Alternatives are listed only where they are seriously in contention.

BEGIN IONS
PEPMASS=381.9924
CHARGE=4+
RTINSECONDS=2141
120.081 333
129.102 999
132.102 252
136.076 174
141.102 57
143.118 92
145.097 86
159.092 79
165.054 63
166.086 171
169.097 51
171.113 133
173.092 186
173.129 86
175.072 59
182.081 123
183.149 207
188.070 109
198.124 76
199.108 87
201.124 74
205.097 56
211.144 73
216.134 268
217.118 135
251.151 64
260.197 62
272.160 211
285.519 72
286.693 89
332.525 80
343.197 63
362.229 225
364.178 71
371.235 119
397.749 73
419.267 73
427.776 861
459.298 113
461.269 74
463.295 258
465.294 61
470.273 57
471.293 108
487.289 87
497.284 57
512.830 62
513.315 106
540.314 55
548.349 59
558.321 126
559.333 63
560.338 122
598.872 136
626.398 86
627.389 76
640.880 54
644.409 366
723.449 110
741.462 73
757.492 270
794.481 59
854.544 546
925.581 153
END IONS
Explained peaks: 132.102: y(1); 141.102: internal-AP-CO; 143.118: internal-AV-CO; 145.097: internal-TA-CO; 169.097: internal-AP; 171.113: internal-AV; 173.092: internal-TA; 173.129: a(2); 183.149: internal-PI-CO; 198.124: internal-SK-H2O; 201.124: b(2); 211.144: internal-PI; 216.134: internal-SK; 260.197: y(2); 272.160: internal-TAV; 285.519: y(7)+++; 343.197: internal-TAVA; 419.267: y(7)-NH3++; 427.776: y(7)++; 463.295: y(8)++; 465.294: b(13)+++; 471.293: y(13)+++; 497.284: b(10)-NH3++; 512.830: y(9)++; 513.315: internal-ERVK; 548.349: y(10)++; 598.872: y(11)++; 626.398: y(5)-H2O; 627.389: y(5)-NH3; 644.409: y(5); 723.449: internal-PIERVK; 757.492: y(6); 854.544: y(7); 925.581: y(8)
Best hit: ISKTAVAPIERVKL
Reliability: firm, 99%
Modifications: none
Elemental formula: C69H125N19O19
Theoretical neutral mass: 1523.9399 Da
Precursor mass error: +0.4 ppm
Intensity explained: 58%
Cleavage: one end was not made by the enzyme

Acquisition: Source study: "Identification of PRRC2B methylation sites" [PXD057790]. Sample organism: Homo sapiens. Anti-HA immunoprecipitation from HEK 293T cells; S-trap digestion with chymotrypsin, reduction and alkylation, Oasis HLB cleanup; nanoAcquity nanoLC on Q Exactive Plus, DDA Top10; Proteome Discoverer search for arginine methylation. Conditions of this sample: strain: HEK 293T; extract: chymotrypsin digest. The enzyme used for digestion was chymotrypsin. Spectra were acquired by HCD fragmentation.